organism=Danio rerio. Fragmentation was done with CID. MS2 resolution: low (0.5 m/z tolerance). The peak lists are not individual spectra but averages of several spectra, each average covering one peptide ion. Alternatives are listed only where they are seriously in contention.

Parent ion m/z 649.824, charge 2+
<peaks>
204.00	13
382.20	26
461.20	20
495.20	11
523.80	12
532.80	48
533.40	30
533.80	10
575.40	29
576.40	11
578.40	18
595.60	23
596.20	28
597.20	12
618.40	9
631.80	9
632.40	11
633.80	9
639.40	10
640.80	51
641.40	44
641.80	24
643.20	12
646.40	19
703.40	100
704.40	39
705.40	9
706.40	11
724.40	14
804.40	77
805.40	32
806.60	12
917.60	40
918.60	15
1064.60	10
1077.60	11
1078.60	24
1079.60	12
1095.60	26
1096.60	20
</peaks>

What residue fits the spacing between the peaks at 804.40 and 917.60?
gap=113.20; residue=leucine or isoleucine (L/I); residue mass=113.08

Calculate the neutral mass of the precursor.
In daltons, 1297.633, from (m/z − 1.00728) × 2.

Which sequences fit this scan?
SFM[+15.9949]ITGANSGIGK (high, 99%)

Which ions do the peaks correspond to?
b3	382.20
y5	461.20
b4	495.20
y11++	532.80
y6	575.40
y6 13C	576.40
b5-H2O	578.40
b5	596.20
b5 13C	597.20
precursor-H2O++	640.80
y7	646.40
y8	703.40
y8 13C	704.40
b7-H2O	706.40
b7	724.40
y9	804.40
y9 13C	805.40
y10	917.60
y10 13C	918.60
y11	1064.60
b11-H2O	1077.60
b11-NH3	1078.60
b11-NH3 13C	1079.60
b11	1095.60
b11 13C	1096.60

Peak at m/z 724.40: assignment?
That peak, m/z 724.40, is b7: the first 7 residues (SFMITGA), charge 1+.